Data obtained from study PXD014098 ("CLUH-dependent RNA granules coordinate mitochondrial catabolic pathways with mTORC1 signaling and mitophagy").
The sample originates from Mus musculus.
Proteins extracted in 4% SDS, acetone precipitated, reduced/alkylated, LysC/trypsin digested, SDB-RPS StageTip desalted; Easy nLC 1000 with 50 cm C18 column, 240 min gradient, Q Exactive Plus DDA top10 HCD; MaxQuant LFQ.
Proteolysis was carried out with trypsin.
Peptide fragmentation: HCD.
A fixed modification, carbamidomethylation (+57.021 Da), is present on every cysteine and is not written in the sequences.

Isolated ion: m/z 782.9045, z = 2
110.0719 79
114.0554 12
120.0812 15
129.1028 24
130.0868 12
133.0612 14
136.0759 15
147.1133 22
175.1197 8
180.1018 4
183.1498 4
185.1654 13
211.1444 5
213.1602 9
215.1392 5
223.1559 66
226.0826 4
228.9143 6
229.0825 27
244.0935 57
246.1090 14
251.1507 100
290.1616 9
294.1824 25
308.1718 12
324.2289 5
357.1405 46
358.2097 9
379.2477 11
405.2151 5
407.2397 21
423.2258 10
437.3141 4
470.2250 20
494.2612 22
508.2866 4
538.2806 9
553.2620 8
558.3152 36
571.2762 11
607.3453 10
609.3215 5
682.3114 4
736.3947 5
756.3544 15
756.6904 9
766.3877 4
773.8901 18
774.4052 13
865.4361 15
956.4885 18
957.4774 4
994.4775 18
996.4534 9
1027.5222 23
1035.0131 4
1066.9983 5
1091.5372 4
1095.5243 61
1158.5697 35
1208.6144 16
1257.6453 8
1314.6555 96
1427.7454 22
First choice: HLGVMAGDIYSVFR (0.99)
Mods: none | Formula: C71H109N19O19S | Precursor mass error: +4.9 ppm | Backbone bonds with an ion: 8 of 13 | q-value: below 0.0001 | Organism: Mus musculus | Residues whose order the peaks leave open: G7-Y10, S11-F13
Ions assigned: y(1) 175.1197, y(4) 508.2866, y(8) 956.4885, y(9) 1027.5222, y(10) 1158.5697, y(11) 1257.6453, y(12) 1314.6555, y(13) 1427.7454, b(2) 251.1507, b(3) 308.1718, b(4) 407.2397, b(5) 538.2806, b(6) 609.3215, y(8)-17^2+ 470.2250, y(10)-17^2+ 571.2762, b(3)-18 290.1616, a(2) 223.1559, a(4) 379.2477, prec-18^2+ 773.8901, int(AGD) 244.0935, H immonium 110.0719, F immonium 120.0812, Y immonium 136.0759